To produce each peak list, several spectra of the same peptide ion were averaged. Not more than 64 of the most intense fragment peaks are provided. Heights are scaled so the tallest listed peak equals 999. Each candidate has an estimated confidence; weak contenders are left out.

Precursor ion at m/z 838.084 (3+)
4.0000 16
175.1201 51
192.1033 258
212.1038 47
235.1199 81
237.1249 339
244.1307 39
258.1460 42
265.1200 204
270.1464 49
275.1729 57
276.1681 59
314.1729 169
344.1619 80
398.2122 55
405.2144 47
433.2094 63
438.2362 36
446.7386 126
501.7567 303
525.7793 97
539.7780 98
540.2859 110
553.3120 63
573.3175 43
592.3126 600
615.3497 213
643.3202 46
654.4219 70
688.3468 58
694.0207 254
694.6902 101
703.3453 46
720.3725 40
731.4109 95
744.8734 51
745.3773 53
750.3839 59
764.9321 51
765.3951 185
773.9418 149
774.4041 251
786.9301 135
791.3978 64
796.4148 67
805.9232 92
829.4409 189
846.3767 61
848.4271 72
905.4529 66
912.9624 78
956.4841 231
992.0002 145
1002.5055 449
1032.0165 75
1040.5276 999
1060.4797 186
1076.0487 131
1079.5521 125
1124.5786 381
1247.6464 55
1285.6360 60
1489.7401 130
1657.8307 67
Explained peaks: 212.10 = int. PN | 237.12 = a2 | 258.15 = y2-NH3 | 265.12 = b2 | 270.15 = int. TPA | 275.17 = y2 | 344.16 = b3-H2O | 398.21 = int. GSRP | 405.21 = a4 | 433.21 = b4 | 438.24 = y3 | 501.76 = y9++ | 592.31 = y5 | 643.32 = y11++ | 703.35 = y6-NH3 | 720.37 = y6 | 905.45 = y8 | 912.96 = y17++ | 956.48 = y18++ | 992.00 = y19++ | 1002.51 = y9 | 1032.02 = y20-NH3++ | 1040.53 = y20++ | 1076.05 = y21++ | 1124.58 = y22++ | 1285.64 = y11
Proposed peptide: YTPAPASGSRPAAPWPNAQPGYQK [99%]
Modified residues: none
Calculated monoisotopic mass: 2511.2295 Da
Bond coverage: 13 of 23

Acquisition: Sample origin: Escherichia coli. Fragmentation technique: HCD.